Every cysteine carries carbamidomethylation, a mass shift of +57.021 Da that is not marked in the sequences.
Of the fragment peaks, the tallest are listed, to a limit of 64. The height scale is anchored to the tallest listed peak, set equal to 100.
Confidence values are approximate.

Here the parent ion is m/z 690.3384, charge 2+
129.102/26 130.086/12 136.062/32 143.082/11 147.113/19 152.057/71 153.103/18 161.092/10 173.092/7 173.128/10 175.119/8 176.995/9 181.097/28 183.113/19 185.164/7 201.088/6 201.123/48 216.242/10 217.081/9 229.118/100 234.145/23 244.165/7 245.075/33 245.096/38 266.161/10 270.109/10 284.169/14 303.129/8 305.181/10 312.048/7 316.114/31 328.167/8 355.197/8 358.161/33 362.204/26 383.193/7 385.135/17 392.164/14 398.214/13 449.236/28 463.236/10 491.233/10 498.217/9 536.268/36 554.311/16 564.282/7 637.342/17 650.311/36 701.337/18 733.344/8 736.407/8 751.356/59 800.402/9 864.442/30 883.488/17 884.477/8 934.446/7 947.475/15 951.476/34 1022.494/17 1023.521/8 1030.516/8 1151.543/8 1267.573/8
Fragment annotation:
| m/z | ion |
|---|---|
| 147.113 | y1 +K |
| 234.145 | y2 +S |
| 305.181 | y3 +A |
| 362.204 | y4 +G |
| 449.236 | y5 +S |
| 536.268 | y6 +S |
| 650.311 | y7 +N |
| 751.356 | y8 +T |
| 864.442 | y9 +L |
| 951.476 | y10 +S |
| 229.118 | b2 +ID |
| 358.161 | b3 +E |
| 129.102 | y1-H2O |
| 130.086 | y1-NH3 |
| 733.344 | y8-H2O |
| 934.446 | y10-NH3 |
| 498.217 | b5-H2O |
| 201.123 | a2 |
| 173.092 | EA-CO internal |
| 201.088 | EA internal |
| 217.081 | DE-CO internal |
| 245.075 | DE internal |
| 303.129 | TNS internal |
| 316.114 | DEA internal |
Sequence: IDEASLTNSSGASK
How sure: confident
Runners-up: -
Modifications: none
Chemical formula: C55H94N16O25
Calculated monoisotopic mass: 1378.6576 Da
Precursor error: +3.4 ppm
Intensity explained: 53%
Bond coverage: 12 of 13
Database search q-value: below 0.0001
Source protein: Exported protein (PMI1297, B4EVY8)
Residues: 348-361
Taxon: Proteus mirabilis
Measured neutral mass: 1378.662 Da

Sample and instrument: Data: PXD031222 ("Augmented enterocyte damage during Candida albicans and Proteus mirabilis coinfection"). The study covers Candida albicans and Proteus mirabilis HI4320. Experimental condition: strain: HI4320; medium: KBM cell culture medium; treatment: none (unconditioned medium); time: 5 h. Enzymatic digestion was performed using trypsin. The data come from Q Exactive HF.